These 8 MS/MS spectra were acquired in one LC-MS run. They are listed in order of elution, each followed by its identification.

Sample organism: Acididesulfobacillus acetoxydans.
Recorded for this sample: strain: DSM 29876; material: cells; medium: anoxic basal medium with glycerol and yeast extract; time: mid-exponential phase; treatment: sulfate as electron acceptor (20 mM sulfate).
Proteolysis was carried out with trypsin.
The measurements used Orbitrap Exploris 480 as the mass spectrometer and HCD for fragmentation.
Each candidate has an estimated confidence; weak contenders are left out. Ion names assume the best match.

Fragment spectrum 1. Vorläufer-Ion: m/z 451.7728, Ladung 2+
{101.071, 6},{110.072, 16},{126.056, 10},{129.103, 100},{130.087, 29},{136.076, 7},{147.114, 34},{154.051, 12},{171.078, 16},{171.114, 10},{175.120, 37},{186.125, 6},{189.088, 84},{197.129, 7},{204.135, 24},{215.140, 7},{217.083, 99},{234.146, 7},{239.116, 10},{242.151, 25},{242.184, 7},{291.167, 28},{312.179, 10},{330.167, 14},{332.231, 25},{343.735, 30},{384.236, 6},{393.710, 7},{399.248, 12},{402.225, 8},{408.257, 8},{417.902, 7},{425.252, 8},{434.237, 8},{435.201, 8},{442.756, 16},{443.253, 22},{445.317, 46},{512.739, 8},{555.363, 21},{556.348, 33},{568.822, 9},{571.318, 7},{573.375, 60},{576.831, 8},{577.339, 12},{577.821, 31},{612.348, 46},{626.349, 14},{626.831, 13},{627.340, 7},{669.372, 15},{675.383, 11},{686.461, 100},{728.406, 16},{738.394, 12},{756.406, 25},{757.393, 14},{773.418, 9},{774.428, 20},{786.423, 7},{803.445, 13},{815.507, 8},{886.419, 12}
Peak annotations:
- y1, 147.114
- y2, 204.135
- y3, 332.231
- y4, 445.317
- y5, 573.375
- y6, 686.461
- y6^2+, 343.735
- y7, 815.507
- y7^2+, 408.257
- b2, 217.083
- b3, 330.167
- b5, 571.318
- y1-18, 129.103
- y1-17, 130.087
- y2-18, 186.125
- y5-17, 556.348
- y7-18^2+, 399.248
- a2, 189.088
- p-17^2+, 443.253
- internal-IQ, 242.151
- imm(Q), 101.071
Sequence: SEIQLKGK, 0.99
PTMs: none; Elemental formula: C39H71N11O13; Theoretical neutral mass: 901.5233 Da; Precursor mass error: +8.6 ppm; Cleavages seen: 7 of 7; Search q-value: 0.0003

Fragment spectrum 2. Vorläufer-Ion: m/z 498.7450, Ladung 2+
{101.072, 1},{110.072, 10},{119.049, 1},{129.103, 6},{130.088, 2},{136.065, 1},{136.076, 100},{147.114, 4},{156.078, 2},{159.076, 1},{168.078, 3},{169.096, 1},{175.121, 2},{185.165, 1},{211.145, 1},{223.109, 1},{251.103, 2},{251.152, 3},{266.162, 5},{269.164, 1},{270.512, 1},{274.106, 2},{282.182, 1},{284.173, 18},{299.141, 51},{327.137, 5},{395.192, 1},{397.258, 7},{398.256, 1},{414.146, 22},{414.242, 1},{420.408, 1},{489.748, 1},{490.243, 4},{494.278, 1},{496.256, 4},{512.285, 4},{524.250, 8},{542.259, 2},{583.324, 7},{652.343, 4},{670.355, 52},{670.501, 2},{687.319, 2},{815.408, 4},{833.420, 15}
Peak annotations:
- y1, 147.114
- y2, 284.173
- y3, 397.258
- y4, 512.285
- y5, 583.324
- y6, 670.355
- y7, 833.420
- b2, 327.137
- y1-18, 129.103
- y1-17, 130.088
- y2-18, 266.162
- y4-18, 494.278
- y6-18, 652.343
- y7-18, 815.408
- a2, 299.141
- internal-SA, 159.076
- internal-YS-28, 223.109
- internal-YS, 251.103
- internal-IH, 251.152
- internal-SAD, 274.106
- imm(H), 110.072
- imm(Y), 136.076
Sequence: YYSADIHK, 0.99
PTMs: none; Elemental formula: C46H65N11O14; Theoretical neutral mass: 995.4712 Da; Precursor mass error: +4.2 ppm; Cleavages seen: 7 of 7; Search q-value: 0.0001

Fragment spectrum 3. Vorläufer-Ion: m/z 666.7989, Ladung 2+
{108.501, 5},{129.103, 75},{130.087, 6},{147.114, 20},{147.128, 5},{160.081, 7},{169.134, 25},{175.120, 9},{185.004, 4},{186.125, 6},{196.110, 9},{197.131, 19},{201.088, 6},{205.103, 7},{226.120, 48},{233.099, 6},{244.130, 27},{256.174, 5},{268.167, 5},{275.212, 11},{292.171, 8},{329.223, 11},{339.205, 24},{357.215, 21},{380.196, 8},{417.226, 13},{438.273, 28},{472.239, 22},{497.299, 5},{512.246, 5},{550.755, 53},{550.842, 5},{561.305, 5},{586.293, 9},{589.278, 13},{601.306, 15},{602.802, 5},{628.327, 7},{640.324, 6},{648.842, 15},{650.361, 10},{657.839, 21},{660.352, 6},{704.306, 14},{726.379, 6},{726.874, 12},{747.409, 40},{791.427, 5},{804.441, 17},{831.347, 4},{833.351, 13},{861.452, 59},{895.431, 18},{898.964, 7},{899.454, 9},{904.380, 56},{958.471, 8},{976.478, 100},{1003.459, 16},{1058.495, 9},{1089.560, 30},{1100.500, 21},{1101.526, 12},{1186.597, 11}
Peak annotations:
- y1, 175.120
- y5, 417.226
- y7, 589.278
- y8, 704.306
- y9, 833.351
- y10, 904.380
- y11, 1003.459
- y12^2+, 550.755
- b2, 233.099
- a2, 205.103
- internal-PVA, 268.167
- internal-PVAED, 512.246
Sequence: MTPVAEDGDGAGGR, 0.99
PTMs: none; Elemental formula: C52H85N17O22S; Theoretical neutral mass: 1331.5776 Da; Precursor mass error: +4.3 ppm; Cleavages seen: 8 of 13; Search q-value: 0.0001

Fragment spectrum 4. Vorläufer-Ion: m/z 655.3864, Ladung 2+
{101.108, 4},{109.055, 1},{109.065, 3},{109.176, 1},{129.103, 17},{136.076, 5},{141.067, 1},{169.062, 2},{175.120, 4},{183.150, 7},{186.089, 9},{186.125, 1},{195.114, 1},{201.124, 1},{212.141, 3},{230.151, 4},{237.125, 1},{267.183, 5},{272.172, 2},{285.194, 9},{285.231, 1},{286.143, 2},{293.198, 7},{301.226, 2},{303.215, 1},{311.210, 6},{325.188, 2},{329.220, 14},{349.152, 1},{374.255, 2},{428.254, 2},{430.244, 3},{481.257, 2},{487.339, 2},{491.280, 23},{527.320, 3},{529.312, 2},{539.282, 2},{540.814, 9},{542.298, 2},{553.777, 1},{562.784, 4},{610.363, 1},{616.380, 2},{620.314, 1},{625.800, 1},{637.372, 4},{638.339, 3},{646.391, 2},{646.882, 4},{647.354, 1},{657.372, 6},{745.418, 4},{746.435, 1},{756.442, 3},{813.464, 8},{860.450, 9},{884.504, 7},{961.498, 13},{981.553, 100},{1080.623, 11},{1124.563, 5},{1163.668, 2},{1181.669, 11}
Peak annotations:
- y1, 175.120
- y2, 272.172
- y4, 430.244
- y5, 529.312
- y6, 657.372
- y7, 756.442
- y8, 813.464
- y9, 884.504
- y10, 981.553
- y10^2+, 491.280
- y11, 1080.623
- y11^2+, 540.814
- y12, 1181.669
- b2, 230.151
- b3, 329.220
- y12-18, 1163.668
- b2-18, 212.141
- b3-18, 311.210
- a1, 101.108
- a3, 301.226
- internal-TV, 201.124
- internal-VPAG, 325.188
Sequence: KTVPAGVQVSAPR, 0.99
PTMs: none; Elemental formula: C57H100N18O17; Theoretical neutral mass: 1308.7514 Da; Precursor mass error: +5.2 ppm; Cleavages seen: 11 of 12; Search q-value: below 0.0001

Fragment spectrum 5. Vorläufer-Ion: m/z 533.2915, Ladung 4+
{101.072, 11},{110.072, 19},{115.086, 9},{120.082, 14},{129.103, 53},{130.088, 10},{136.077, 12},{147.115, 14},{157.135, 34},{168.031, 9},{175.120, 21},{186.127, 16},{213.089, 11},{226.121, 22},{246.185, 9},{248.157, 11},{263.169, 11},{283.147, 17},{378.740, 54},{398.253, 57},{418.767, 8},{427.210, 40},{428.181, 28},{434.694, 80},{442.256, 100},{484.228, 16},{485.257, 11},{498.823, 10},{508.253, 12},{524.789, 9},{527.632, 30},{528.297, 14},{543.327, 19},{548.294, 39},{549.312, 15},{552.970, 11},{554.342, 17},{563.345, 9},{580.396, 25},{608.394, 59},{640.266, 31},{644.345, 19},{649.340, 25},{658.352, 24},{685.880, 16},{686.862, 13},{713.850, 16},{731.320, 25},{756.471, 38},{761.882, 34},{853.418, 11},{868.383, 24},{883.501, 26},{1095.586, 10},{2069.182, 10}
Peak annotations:
- y5, 543.327
- y6, 658.352
- y8, 883.501
- y8^2+, 442.256
- y10, 1095.586
- y10^2+, 548.294
- y14^2+, 761.882
- y14^3+, 508.253
- b3, 398.253
- b4^2+, 248.157
- b5, 608.394
- a1, 101.072
- a5, 580.396
- internal-PQSD, 428.181
Sequence: QRLPLPQSDPDPKDSRPAL, 0.90
PTMs: none; Elemental formula: C92H152N28O30; Theoretical neutral mass: 2129.1229 Da; Precursor mass error: +6.6 ppm; Cleavages seen: 7 of 18; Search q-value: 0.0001

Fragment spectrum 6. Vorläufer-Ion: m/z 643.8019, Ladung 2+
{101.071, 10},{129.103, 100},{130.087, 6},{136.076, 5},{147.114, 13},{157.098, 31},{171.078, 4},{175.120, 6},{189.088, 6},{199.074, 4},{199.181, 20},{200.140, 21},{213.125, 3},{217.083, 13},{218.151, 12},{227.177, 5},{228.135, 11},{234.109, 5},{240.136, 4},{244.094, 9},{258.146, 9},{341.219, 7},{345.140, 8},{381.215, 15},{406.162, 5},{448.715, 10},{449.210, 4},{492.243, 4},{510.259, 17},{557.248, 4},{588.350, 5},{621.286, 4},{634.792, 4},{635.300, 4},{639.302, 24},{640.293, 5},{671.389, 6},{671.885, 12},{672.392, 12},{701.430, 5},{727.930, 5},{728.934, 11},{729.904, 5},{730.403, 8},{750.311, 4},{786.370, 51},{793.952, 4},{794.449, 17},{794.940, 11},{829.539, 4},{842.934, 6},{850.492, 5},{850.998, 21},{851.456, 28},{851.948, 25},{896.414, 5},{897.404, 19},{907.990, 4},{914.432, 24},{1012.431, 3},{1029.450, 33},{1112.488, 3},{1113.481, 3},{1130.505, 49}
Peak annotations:
- y1, 147.114
- y2, 218.151
- y3, 381.215
- y4, 510.259
- y5, 639.302
- y6, 786.370
- y7, 914.432
- y8, 1029.450
- y9, 1130.505
- b2, 157.098
- b3, 258.146
- y1-17, 130.087
- y2-18, 200.140
- y4-18, 492.243
- y5-18, 621.286
- y7-18, 896.414
- y7-17, 897.404
- y7-18^2+, 448.715
- y7-17^2+, 449.210
- y8-17, 1012.431
- y9-18, 1112.488
- y9-17, 1113.481
- y9-17^2+, 557.248
- b3-18, 240.136
- a2, 129.103
- p-18^2+, 634.792
- internal-TD-28, 189.088
- internal-TD-18, 199.074
- internal-TD, 217.083
- internal-DQ, 244.094
- internal-TDQ, 345.140
- internal-FEE, 406.162
- imm(Q), 101.071
- imm(Y), 136.076
- p-18^2+ iso1, 635.300
Sequence: GVTDQFEEYAK, 0.99
PTMs: none; Elemental formula: C57H83N13O21; Theoretical neutral mass: 1285.5826 Da; Precursor mass error: +5.1 ppm; Cleavages seen: 9 of 10; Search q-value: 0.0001

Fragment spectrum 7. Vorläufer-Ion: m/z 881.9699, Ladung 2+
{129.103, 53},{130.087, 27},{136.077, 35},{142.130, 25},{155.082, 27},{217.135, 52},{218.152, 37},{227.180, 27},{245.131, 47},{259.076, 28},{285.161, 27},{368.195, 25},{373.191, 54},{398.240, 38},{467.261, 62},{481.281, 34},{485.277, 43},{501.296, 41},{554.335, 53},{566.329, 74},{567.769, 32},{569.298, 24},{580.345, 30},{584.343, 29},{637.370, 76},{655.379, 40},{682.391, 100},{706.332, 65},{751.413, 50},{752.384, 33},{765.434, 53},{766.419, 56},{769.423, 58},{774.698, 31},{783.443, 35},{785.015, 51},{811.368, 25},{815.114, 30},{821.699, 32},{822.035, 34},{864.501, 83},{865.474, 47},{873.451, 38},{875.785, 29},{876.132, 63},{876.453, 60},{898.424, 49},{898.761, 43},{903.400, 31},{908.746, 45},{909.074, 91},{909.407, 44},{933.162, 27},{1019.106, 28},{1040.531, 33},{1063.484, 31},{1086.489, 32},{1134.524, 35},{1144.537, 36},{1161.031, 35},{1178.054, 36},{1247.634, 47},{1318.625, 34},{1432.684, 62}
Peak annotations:
- y2, 218.152
- b2, 155.082
- b9, 1063.484
- b10, 1134.524
- b10^2+, 567.769
- b12, 1318.625
- b13, 1432.684
- y1-18, 129.103
- y1-17, 130.087
- p-17^2+, 873.451
- imm(Y), 136.077
Sequence: GPVYMRTEEAIANLAK, 0.90
PTMs: none; Elemental formula: C77H127N21O24S; Theoretical neutral mass: 1761.9084 Da; Precursor mass error: +9.6 ppm; Cleavages seen: 6 of 15; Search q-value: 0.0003

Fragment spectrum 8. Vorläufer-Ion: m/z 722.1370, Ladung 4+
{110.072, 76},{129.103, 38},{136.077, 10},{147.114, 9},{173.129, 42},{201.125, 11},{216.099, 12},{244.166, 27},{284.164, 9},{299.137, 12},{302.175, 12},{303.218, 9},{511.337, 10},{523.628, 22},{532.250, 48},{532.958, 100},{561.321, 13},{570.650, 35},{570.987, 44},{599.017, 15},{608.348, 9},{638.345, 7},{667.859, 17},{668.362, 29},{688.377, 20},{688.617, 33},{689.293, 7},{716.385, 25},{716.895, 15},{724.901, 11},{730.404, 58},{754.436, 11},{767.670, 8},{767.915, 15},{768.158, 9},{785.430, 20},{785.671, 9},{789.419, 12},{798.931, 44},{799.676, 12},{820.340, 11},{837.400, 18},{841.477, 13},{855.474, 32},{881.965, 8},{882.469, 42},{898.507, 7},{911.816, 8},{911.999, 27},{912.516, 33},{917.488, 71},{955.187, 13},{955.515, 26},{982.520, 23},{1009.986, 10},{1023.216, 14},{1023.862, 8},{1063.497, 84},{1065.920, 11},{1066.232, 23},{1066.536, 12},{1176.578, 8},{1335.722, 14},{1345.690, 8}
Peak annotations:
- y1, 147.114
- y2, 244.166
- y8, 837.400
- y10, 1063.497
- y10^2+, 532.250
- y11, 1176.578
- y19^2+, 1066.536
- b4, 511.337
- b7, 754.436
- b8, 855.474
- b11^2+, 638.345
- b13^2+, 730.404
- b14^2+, 798.931
- b14^3+, 532.958
- b15^3+, 570.650
- b16^3+, 608.348
- y1-18, 129.103
- imm(H), 110.072
- imm(Y), 136.077
- b15^3+ iso1, 570.987
Sequence: RLIQGGETKEYLAHLIPEGGYNAMPK, 0.90
PTMs: none; Elemental formula: C129H205N35O38S; Theoretical neutral mass: 2884.4905 Da; Precursor mass error: +9.8 ppm; Cleavages seen: 11 of 25; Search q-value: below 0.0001